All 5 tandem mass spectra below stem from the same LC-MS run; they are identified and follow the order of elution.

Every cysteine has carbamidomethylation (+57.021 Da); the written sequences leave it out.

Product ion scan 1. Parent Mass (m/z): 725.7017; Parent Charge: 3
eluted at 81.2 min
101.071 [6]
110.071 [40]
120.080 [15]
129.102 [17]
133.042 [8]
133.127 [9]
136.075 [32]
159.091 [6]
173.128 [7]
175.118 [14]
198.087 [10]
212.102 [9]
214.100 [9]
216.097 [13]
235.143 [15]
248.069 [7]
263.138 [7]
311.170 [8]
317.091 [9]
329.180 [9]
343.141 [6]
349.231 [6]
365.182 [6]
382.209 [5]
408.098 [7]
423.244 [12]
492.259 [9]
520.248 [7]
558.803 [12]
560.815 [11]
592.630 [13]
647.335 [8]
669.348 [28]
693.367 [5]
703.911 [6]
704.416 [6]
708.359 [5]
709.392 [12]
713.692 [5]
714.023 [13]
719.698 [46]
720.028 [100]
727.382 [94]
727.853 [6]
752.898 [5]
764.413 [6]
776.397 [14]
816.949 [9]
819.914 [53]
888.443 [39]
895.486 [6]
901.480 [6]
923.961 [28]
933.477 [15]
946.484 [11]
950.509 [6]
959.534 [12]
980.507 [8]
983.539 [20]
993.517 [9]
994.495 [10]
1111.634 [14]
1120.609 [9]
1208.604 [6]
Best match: QSLAHSVDFTRPGTASTMLR 90%
Order not fixed by the main ion series: Q1-S2, V7-D8, F9-R11, P12-L19
Peak identities: 101.071 [a1], 110.071 [immonium H], 120.080 [immonium F], 175.118 [y1], 198.087 [b2-H2O], 216.097 [b2], 311.170 [b3-H2O], 329.180 [b3], 382.209 [b4-H2O], 520.248 [b5-NH3], 669.348 [y12++], 719.698 [p-H2O+++], 720.028 [p-NH3+++], 776.397 [y14++], 819.914 [y15++], 888.443 [y16++], 923.961 [y17++], 933.477 [y9], 980.507 [y18++]

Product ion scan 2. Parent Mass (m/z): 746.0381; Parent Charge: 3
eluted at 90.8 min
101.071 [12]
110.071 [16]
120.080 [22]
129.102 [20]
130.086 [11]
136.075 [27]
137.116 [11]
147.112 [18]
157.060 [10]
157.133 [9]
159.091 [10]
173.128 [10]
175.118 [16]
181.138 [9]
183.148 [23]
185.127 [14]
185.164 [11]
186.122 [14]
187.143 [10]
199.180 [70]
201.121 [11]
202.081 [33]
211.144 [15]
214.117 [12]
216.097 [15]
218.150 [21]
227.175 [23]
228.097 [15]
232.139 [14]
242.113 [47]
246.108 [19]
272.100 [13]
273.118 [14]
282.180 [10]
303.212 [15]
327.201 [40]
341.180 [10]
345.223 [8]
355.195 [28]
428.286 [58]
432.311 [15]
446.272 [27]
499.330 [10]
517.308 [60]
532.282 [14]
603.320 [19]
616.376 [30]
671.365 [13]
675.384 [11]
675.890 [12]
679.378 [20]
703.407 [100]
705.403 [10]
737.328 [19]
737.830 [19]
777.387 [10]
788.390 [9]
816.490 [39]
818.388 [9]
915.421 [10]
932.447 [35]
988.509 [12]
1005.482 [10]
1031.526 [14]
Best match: SGPLPSSSGSSSSSSQLSVATLGR 90%
Order not fixed by the main ion series: S1-P3, P5-S12, S13-Q16
Peak identities: 101.071 [immonium Q], 175.118 [y1], 214.117 [a3], 232.139 [y2], 242.113 [b3], 327.201 [a4], 345.223 [y3], 355.195 [b4], 446.272 [y4], 517.308 [y5], 603.320 [y12++], 616.376 [y6], 703.407 [y7], 816.490 [y8], 932.447 [y20-H2O++]

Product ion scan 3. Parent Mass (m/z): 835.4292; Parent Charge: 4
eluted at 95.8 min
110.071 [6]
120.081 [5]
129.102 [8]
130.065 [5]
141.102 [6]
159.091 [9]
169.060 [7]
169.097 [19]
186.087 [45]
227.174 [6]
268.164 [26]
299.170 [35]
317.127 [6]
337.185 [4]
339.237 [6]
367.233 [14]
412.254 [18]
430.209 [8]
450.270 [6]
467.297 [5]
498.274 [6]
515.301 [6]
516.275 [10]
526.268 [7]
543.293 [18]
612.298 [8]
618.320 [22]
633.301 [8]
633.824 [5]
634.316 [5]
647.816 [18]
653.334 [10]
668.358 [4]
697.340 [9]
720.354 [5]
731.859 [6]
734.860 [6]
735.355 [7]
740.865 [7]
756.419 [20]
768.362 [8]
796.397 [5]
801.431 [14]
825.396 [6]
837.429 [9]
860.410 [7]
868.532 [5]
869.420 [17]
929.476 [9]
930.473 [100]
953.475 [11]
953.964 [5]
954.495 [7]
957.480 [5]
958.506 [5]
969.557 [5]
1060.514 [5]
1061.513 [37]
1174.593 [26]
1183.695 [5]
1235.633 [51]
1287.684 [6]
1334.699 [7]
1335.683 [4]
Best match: KINNAHTIGCNAVSWAPAVVPGSLIDHPSGQK 90%
Order not fixed by the main ion series: K1-N11, V13-S14, W15-A16, P17-A18, P21-I25, P28-K32
Peak identities: 110.071 [immonium H], 129.102 [y1-H2O], 159.091 [immonium W], 268.164 [int(PAV)], 367.233 [int(PAVV)], 516.275 [y5], 612.298 [b11++], 618.320 [y12++], 647.816 [b12++], 653.334 [y6], 731.859 [b14-H2O++], 740.865 [b14++], 768.362 [y7], 801.431 [y16++], 825.396 [b15-NH3++], 860.410 [b16-H2O++], 869.420 [b16++], 953.475 [b18++], 1235.633 [y12], 1334.699 [y13]

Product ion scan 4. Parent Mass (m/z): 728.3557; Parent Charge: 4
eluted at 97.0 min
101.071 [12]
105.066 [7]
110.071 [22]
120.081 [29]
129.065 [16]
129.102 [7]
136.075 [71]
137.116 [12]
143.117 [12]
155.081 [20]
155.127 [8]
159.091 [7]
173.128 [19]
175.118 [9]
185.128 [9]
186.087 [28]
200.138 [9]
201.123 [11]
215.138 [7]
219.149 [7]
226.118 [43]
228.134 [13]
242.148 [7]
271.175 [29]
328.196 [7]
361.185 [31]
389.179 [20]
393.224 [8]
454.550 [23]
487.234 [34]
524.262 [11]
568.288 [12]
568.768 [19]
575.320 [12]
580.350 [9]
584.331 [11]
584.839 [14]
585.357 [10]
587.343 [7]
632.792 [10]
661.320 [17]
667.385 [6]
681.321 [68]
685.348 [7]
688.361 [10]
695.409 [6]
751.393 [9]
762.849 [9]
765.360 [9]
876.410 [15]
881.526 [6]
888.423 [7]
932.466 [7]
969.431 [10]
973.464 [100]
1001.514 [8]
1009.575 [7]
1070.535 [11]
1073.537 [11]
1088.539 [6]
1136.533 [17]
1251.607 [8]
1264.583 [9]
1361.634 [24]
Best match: AGGLGTNGHPPLNLSYPGAYPSQHMAFR 90%
Order not fixed by the main ion series: A1-G2, L4-H9, P10-S15, G18-A19, S22-Q23, A26-F27
Peak identities: 101.071 [a2], 110.071 [immonium H], 120.081 [immonium F], 129.065 [b2], 136.075 [immonium Y], 155.081 [int(PG)], 173.128 [int(LS-CO)], 175.118 [y1], 186.087 [b3], 200.138 [int(LN-CO)], 201.123 [int(LS)], 226.118 [int(PGA)], 228.134 [int(LN)], 389.179 [int(YPGA)], 393.224 [y3], 454.550 [y12+++], 487.234 [y8++], 524.262 [y4], 568.768 [y9++], 632.792 [y11++], 661.320 [y5], 681.321 [y12++], 685.348 [b15-NH3++], 688.361 [int(PLNLSY)], 762.849 [y13++], 765.360 [b9], 876.410 [y7], 973.464 [y8], 1136.533 [y9], 1264.583 [y11], 1361.634 [y12]

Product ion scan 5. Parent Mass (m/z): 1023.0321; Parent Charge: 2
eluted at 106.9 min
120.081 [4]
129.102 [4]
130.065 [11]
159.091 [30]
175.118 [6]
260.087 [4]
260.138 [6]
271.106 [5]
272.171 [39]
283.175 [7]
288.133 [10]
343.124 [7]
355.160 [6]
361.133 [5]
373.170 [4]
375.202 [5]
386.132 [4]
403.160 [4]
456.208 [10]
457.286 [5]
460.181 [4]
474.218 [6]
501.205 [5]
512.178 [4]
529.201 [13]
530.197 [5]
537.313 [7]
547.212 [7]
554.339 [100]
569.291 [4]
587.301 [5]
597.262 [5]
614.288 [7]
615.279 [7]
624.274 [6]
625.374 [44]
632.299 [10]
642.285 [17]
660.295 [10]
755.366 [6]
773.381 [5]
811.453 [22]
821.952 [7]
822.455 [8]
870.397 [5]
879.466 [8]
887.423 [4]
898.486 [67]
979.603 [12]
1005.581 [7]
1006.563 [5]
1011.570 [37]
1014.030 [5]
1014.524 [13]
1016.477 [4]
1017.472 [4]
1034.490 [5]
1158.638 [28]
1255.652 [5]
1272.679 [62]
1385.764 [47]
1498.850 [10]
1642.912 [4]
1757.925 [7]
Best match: WTDGSIINFISWAPGKPR 99%
Order not fixed by the main ion series: W1-T2, G15-K16
Peak identities: 120.081 [immonium F], 159.091 [immonium W], 175.118 [y1], 260.087 [int(DGS)], 260.138 [a2], 272.171 [y2], 283.175 [int(PGK)], 288.133 [b2], 361.133 [int(TDGS)], 373.170 [int(DGSI)], 375.202 [int(INF)], 403.160 [b3], 457.286 [y4], 460.181 [b4], 529.201 [b5-H2O], 537.313 [y5-NH3], 547.212 [b5], 554.339 [y5], 625.374 [y6], 632.299 [a6], 642.285 [b6-H2O], 660.295 [b6], 755.366 [b7-H2O], 773.381 [b7], 811.453 [y7], 821.952 [y15++], 822.455 [y15++ 13C], 870.397 [b8-NH3], 879.466 [y16++], 887.423 [b8], 898.486 [y8], 1011.570 [y9], 1014.030 [p-H2O++], 1014.524 [p-NH3++], 1016.477 [b9-H2O], 1017.472 [b9-NH3], 1034.490 [b9], 1158.638 [y10], 1255.652 [y11-NH3], 1272.679 [y11], 1385.764 [y12], 1498.850 [y13], 1642.912 [y15], 1757.925 [y16]

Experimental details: The specimen is from Homo sapiens. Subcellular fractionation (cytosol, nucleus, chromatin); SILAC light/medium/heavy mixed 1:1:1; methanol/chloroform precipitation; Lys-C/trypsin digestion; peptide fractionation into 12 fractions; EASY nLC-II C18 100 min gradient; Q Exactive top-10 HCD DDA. Sample details: material: cultured cells; method: SILAC triplex (light, medium, heavy), Q Exactive HCD DDA; mixed cell types: embryonic stem cells, embryonic stem cell-derived MSC, bone marrow-derived MSC; extract: cytosolic protein fraction; fraction: 12. The peptides come from proteins digested with trypsin. The method of fragmentation was HCD.